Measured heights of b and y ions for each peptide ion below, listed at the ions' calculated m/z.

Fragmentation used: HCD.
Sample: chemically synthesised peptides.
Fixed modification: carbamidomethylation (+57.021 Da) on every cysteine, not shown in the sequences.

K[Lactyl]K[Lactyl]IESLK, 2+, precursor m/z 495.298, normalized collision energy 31
147.113 50 <y1+>
260.197 54 <y2+>
295.181 2 <y5++>
322.187 1 <b4++>
347.229 4 <y3+>
401.239 36 <b2+>
422.245 1 <b6++>
476.271 52 <y4+>
514.324 5 <b3+>
589.356 61 <y5+>
643.366 3 <b4+>
730.398 4 <b5+>
789.472 100 <y6+>
843.482 1 <b6+>

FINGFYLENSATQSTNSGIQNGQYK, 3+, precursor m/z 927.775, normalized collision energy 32
147.113 72 <y1+>
261.160 56 <b2+>
310.176 81 <y2+>
369.182 3 <y6++>
375.203 46 <b3+>
432.224 15 <b4+>
438.235 10 <y3+>
454.235 23 <y8++>
495.256 51 <y4+>
554.773 9 <y10++>
579.293 32 <b5+>
609.299 100 <y5+>
737.358 61 <y6+>
742.356 32 <b6+>
798.884 13 <y15++>
842.400 2 <y16++>
850.442 46 <y7+>
907.463 65 <y8+>
984.483 15 <b8+>
994.495 99 <y9+>
1102.017 10 <y20++>
1108.538 59 <y10+>
1296.618 60 <y12+>
1357.642 8 <b12+>
1424.676 14 <y13+>
1525.724 3 <y14+>
1596.761 8 <y15+>

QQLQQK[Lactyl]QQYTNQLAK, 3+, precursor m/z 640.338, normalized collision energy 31
147.113 80 <y1+>
218.150 54 <y2+>
257.124 55 <b2+>
331.234 28 <y3+>
370.208 37 <b3+>
413.725 18 <b6++>
419.227 5 <y7++>
459.293 20 <y4+>
483.256 2 <y8++>
498.267 26 <b4+>
541.783 2 <b8++>
547.285 7 <y9++>
573.336 60 <y5+>
626.326 59 <b5+>
674.383 90 <y6+>
794.889 5 <b12++>
826.442 15 <b6+>
837.446 100 <y7+>
965.505 52 <y8+>
1082.559 7 <b8+>
1093.564 16 <y9+>
1293.680 4 <y10+>